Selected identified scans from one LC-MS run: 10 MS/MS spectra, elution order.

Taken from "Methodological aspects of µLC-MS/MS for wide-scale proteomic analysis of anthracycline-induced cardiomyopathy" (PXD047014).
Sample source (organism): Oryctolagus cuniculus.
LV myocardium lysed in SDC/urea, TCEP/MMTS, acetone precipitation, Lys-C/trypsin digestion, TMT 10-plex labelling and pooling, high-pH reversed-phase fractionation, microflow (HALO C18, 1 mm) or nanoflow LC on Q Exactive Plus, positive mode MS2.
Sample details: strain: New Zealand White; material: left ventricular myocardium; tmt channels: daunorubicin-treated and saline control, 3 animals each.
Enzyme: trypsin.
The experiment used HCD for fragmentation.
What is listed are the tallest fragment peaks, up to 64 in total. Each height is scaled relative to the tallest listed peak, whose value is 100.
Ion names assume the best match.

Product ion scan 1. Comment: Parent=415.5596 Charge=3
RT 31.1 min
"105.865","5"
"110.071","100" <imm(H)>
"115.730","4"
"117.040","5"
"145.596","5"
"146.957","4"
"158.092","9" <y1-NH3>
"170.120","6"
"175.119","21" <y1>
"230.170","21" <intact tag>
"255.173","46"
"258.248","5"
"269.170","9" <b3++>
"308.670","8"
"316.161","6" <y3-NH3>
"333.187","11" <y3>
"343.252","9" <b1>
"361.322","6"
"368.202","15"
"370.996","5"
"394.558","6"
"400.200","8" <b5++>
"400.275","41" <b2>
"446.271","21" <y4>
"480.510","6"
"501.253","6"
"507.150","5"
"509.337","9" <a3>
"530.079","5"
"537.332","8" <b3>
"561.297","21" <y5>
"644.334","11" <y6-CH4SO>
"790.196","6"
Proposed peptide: (tmt)-LGHM(ox)DLASR
Certainty: near certain
Competing matches: none
Chemical formula: C49[13C]4H90N15[15N]O16S | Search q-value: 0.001 | Observed mass: 1243.657 Da

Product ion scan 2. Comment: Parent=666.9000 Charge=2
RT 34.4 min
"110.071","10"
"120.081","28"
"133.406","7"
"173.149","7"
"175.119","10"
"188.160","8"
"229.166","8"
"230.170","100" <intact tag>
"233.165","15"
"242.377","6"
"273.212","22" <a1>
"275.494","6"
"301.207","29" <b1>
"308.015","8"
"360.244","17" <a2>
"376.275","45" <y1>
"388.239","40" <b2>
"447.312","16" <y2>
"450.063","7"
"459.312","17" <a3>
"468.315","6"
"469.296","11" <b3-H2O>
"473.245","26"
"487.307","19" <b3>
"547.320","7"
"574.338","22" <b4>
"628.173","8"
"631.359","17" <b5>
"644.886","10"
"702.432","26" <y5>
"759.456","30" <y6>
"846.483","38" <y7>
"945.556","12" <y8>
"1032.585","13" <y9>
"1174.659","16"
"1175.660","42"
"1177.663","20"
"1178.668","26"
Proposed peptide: (tmt)-ASVSGPGTAK(tmt)
Certainty: near certain
Competing matches: none
Chemical formula: C52[13C]8H103N13[15N]2O18 | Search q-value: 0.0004 | Observed mass: 1331.785 Da

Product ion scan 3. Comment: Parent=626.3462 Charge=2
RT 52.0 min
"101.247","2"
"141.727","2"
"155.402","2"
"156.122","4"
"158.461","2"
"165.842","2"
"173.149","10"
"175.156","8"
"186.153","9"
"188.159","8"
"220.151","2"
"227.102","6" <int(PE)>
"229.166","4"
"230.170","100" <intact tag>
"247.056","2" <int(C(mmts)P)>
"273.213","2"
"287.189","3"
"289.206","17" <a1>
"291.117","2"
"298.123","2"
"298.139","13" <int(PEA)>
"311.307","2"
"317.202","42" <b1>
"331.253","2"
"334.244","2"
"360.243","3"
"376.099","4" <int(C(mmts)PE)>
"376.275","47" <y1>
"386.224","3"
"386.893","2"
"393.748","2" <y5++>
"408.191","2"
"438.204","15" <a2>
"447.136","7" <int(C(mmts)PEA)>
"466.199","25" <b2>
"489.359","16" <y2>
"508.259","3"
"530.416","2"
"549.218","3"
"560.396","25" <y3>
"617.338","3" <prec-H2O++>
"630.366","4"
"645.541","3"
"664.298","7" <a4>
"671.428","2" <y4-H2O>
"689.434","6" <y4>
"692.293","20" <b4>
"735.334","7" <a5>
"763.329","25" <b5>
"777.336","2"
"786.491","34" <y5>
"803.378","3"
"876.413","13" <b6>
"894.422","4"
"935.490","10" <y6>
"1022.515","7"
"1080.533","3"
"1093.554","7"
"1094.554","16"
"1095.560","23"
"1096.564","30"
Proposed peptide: (tmt)-SC(mmts)PEAIK(tmt)
Certainty: near certain
Competing matches: none
Chemical formula: C48[13C]8H96N10[15N]2O15S2 | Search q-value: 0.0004 | Observed mass: 1250.678 Da

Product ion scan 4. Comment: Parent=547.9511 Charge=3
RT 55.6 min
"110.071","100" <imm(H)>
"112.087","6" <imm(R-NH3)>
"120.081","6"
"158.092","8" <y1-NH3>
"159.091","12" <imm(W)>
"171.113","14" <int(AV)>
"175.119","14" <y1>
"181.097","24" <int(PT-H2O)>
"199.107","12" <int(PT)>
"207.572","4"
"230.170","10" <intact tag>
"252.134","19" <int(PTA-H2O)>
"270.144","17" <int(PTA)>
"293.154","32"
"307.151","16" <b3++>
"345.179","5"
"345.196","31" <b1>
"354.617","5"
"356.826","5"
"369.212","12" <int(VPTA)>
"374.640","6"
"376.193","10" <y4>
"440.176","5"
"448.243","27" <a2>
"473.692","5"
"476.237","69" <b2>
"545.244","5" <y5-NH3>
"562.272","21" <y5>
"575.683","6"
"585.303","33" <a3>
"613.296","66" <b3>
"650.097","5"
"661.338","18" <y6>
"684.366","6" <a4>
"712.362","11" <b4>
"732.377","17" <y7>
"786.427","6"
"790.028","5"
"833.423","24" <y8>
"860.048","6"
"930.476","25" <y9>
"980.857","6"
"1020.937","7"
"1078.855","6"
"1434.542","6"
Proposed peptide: (tmt)-DMHVPTAVWSGGR
Certainty: near certain
Competing matches: none
Chemical formula: C69[13C]4H113N20[15N]O20S | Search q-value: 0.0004 | Observed mass: 1640.831 Da

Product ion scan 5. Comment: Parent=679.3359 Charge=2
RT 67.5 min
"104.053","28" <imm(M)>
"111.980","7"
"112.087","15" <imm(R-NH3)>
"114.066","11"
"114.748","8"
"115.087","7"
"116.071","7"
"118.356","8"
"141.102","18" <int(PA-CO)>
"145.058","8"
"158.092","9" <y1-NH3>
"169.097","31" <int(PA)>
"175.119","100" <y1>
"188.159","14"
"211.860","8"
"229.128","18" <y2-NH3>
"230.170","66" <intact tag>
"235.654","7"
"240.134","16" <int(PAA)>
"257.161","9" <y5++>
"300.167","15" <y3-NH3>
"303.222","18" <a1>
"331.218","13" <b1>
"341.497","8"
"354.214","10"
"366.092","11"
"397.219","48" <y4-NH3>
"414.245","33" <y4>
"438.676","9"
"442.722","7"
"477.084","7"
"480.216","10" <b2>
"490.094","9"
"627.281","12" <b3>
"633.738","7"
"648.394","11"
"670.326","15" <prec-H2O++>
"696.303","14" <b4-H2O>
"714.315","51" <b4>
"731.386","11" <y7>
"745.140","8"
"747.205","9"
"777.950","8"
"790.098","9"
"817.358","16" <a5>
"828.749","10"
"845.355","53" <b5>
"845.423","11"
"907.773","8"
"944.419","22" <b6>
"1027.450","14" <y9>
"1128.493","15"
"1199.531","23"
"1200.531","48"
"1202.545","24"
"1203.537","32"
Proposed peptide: (tmt)-TC(mmts)FSMVPAAR
Certainty: near certain
Competing matches: none
Chemical formula: C55[13C]4H97N14[15N]O15S3 | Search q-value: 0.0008 | Observed mass: 1356.657 Da

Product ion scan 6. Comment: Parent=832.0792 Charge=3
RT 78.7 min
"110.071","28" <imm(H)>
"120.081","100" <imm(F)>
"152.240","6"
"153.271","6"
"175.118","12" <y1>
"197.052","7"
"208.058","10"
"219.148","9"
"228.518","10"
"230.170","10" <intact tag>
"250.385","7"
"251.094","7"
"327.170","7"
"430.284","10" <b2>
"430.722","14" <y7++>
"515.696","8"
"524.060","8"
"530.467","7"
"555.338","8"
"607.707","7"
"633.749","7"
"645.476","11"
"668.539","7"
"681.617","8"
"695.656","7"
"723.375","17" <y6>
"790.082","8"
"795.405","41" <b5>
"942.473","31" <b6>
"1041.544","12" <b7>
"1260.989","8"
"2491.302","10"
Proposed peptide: (tmt)-SIYSDFVFVEAM(ox)HSQGYIR
Certainty: very likely
Competing matches: none
Chemical formula: C111[13C]4H169N26[15N]O33S | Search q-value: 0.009 | Observed mass: 2493.216 Da

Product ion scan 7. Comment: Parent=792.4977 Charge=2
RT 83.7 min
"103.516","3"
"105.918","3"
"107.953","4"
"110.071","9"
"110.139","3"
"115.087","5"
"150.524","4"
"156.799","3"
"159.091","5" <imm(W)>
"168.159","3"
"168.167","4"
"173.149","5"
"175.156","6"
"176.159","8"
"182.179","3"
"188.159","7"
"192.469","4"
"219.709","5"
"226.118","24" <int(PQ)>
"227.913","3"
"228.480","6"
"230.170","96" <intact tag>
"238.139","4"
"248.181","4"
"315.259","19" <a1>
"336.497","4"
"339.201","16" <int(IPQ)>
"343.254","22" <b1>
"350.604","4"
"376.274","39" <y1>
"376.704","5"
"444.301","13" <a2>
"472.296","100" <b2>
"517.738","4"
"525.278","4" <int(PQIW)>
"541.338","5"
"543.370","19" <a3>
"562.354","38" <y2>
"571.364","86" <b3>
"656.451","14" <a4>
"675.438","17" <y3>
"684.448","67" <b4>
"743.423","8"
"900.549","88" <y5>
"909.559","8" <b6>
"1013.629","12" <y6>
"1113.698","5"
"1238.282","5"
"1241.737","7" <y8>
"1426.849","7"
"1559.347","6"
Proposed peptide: (tmt)-LEVIPQIWK(tmt)
Certainty: near certain
Competing matches: none
Chemical formula: C71[13C]8H128N14[15N]2O17 | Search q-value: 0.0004 | Observed mass: 1582.981 Da

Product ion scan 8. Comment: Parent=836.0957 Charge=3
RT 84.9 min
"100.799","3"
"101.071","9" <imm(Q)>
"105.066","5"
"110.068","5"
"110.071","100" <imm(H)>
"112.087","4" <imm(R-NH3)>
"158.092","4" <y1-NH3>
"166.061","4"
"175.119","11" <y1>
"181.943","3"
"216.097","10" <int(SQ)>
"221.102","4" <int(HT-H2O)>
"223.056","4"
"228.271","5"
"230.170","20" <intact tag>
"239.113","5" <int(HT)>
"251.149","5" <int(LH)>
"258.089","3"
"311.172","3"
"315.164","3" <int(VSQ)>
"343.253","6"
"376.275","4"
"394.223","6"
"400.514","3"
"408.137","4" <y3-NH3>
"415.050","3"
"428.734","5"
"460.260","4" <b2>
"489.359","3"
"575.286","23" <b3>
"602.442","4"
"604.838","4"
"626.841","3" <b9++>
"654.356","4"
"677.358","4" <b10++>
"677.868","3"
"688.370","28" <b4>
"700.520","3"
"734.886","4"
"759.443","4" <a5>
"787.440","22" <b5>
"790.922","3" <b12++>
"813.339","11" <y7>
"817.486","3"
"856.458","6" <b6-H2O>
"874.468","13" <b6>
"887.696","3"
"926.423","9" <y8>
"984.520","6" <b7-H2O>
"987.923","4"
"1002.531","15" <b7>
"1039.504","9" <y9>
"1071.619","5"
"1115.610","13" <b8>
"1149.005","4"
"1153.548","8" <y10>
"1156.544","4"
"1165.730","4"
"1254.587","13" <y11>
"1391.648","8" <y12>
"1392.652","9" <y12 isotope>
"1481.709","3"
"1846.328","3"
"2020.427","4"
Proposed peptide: (tmt)-TEDLVSQLHTNLLGSMLTC(mmts)R
Certainty: near certain
Competing matches: none
Chemical formula: C102[13C]4H181N28[15N]O34S3 | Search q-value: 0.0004 | Observed mass: 2505.265 Da

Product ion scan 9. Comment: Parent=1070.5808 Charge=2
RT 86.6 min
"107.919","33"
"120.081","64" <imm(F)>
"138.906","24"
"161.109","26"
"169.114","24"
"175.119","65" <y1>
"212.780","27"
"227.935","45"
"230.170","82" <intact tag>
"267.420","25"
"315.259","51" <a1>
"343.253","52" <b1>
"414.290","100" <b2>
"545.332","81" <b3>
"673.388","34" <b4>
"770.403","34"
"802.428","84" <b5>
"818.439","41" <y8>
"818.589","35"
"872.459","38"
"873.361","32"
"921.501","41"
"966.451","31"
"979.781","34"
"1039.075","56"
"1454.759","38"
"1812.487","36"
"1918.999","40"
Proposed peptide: (tmt)-LAMQEFM(ox)ILPIGAASFR
Certainty: very likely
Competing matches: none
Chemical formula: C95[13C]4H159N22[15N]O25S2 | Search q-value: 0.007 | Observed mass: 2139.147 Da

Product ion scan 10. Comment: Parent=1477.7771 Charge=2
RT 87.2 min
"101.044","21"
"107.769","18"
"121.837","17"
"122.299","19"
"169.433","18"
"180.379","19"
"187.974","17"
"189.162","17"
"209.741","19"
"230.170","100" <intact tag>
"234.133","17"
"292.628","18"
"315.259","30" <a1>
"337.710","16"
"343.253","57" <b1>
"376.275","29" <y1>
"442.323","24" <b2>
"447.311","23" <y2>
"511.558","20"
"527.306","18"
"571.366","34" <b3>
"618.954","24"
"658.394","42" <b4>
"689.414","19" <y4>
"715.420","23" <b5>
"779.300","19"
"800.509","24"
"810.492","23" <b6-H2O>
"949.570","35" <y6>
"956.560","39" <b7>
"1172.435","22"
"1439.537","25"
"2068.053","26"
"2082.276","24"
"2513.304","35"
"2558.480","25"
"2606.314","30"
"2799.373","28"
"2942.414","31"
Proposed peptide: (tmt)-LVESGIQFMDEPEMAVFLQNAK(tmt)
Certainty: very likely
Competing matches: none
Chemical formula: C127[13C]8H214N28[15N]2O39S2 | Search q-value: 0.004 | Observed mass: 2953.540 Da